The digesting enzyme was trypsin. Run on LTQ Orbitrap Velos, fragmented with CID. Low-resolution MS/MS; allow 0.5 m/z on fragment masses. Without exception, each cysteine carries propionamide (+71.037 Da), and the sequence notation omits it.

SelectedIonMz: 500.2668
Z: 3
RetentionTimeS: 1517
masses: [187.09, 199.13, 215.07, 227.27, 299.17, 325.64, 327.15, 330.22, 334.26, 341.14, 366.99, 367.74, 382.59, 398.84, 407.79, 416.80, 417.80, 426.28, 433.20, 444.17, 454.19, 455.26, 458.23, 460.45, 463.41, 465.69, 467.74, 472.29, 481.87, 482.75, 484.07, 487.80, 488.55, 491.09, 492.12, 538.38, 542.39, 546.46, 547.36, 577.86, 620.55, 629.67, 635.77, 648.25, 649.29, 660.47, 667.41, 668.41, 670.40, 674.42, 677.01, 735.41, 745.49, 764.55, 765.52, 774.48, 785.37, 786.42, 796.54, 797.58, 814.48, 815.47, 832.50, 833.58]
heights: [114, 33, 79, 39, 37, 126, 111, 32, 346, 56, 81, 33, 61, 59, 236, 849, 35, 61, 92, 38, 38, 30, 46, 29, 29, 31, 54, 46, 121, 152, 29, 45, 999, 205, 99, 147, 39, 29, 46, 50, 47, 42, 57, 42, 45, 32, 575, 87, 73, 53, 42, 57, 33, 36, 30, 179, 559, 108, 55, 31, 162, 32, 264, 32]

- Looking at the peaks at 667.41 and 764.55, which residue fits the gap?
  The gap equals 97.14 and corresponds to proline (P), which has a residue mass of 97.05.

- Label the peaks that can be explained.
  b3 = 327.15 | b6++ = 334.26 | y8-H2O++ = 407.79 | y8++ = 416.80 | b8++ = 426.28 | y4 = 460.45 | b5 or y10++ = 538.38 | y5 = 547.36 | b6 = 667.41 | b6 13C = 668.41 | y7 = 735.41 | b7 = 764.55 | y8-H2O = 814.48 | y8-H2O 13C = 815.47 | y8 = 832.50 | y8 13C = 833.58

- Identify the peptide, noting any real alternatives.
  RGLPNEPSTSEALK - 99%